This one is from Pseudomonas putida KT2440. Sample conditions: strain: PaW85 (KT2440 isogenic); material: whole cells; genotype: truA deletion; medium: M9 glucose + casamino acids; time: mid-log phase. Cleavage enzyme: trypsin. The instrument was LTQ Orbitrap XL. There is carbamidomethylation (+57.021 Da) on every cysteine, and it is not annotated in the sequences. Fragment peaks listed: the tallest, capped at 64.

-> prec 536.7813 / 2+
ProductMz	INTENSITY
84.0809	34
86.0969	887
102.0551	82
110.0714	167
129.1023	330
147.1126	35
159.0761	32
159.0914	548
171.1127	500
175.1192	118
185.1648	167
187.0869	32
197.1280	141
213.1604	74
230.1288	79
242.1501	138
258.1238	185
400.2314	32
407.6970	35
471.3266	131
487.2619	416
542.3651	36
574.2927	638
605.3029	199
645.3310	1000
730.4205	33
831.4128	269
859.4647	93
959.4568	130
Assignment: LGAWASPQSR
Estimated confidence: near certain, 99%
Modifications: none; Formula: C47H73N15O14; Calculated mass: 1071.5461 Da; Precursor error: +1.8 ppm; Matched intensity: 74%; Backbone bonds with an ion: 6 of 9; Source protein: Pyridoxine/pyridoxamine 5'-phosphate oxidase (pdxH, Q88NS5); Protein positions: 136-145; Organism: Pseudomonas putida; Precursor neutral mass: 1071.548 Da; Residues the ladder does not order: L1-G2, P7-S9
Interpreted peaks: [(175.1192, "y1"), (487.2619, "y4"), (574.2927, "y5"), (645.3310, "y6"), (831.4128, "y7"), (171.1127, "b2"), (242.1501, "b3"), (407.6970, "y7-NH3^2+"), (159.0761, "int AS"), (230.1288, "int AW-CO"), (258.1238, "int AW"), (86.0969, "L/I immonium"), (159.0914, "W immonium")]